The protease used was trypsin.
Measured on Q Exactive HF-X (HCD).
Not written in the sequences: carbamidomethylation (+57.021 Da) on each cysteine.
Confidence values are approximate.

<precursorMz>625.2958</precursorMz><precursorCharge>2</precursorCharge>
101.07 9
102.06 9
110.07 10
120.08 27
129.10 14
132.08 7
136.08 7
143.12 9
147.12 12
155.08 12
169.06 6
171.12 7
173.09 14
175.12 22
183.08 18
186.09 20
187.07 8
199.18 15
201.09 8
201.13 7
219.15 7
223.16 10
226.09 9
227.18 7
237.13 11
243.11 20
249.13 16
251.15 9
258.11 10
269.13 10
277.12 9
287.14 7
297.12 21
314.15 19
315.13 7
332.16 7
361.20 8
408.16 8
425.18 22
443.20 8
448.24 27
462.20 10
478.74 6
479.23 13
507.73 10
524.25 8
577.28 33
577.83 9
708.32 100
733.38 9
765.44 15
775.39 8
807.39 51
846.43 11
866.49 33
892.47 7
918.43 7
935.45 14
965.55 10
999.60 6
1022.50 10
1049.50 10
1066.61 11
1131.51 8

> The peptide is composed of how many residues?
10 residues.

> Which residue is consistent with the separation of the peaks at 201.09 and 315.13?
Gap: 114.04 | Match: asparagine (N) | Residue mass: 114.04

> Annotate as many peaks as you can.
y_1+ (175.12) | y_2+ (361.20) | y_3+ (448.24) | y_4+ (577.28) | y_5+ (708.32) | y_6+ (807.39) | y_7+ (935.45) | y_8+ (1049.50) | b_2+ (201.09) | b_3+ (315.13) | b_4+ (443.20) | y_7-NH3+ (918.43) | b_2-H2O+ (183.08) | b_3-H2O+ (297.12) | b_4-H2O+ (425.18) | b_5-H2O+ (524.25) | a_1+ (102.06) | a_2+ (173.09) | a_3+ (287.14) | internal-AN (186.09) | internal-NQ (243.11) | internal-ANQ (314.15) | Imm-Q (101.07)

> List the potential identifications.
EANQVMESWR (very high, 99%)

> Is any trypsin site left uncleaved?
It has none.

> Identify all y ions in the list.
y1, y2, y3, y4, y5, y6, y7 and y8.

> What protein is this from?
tRNA-specific adenosine deaminase (tadA, A0AAW9K3T5, Carnobacterium maltaromaticum), residues 64 to 73.

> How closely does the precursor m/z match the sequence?
Compared with the calculated m/z (625.2851), the error amounts to +17.1 ppm.